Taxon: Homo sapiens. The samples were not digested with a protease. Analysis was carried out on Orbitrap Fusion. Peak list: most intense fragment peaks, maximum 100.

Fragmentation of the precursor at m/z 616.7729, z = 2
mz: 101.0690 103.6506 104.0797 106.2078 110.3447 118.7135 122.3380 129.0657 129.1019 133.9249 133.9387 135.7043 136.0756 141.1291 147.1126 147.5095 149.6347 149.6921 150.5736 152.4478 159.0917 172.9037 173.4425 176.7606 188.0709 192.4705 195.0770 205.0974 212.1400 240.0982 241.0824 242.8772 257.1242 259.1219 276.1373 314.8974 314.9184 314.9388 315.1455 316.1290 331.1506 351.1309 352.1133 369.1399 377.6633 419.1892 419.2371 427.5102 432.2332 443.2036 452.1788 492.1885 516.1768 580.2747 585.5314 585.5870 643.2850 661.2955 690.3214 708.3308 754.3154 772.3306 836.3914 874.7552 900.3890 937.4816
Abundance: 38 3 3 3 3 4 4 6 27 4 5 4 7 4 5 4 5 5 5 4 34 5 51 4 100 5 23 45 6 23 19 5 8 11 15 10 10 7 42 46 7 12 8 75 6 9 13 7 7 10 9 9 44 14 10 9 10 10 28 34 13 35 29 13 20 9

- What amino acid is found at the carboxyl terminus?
  The residue is tryptophan (W).

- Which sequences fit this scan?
  [-17.0265]-QEQM[+15.9949]KQQQW
How sure: firm, 99%

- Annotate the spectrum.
  159.0917 → imm W
205.0974 → y1
241.0824 → b2
315.1455 → y2-H2O
316.1290 → y2-NH3
351.1309 → b3-H2O
352.1133 → b3-NH3
369.1399 → b3
377.6633 → b6-H2O^2+
443.2036 → y3-H2O
452.1788 → b4-CH4SO
516.1768 → b4
580.2747 → b5-CH4SO
708.3308 → b6-CH4SO
754.3154 → b6-H2O
772.3306 → b6
836.3914 → b7-CH4SO
900.3890 → b7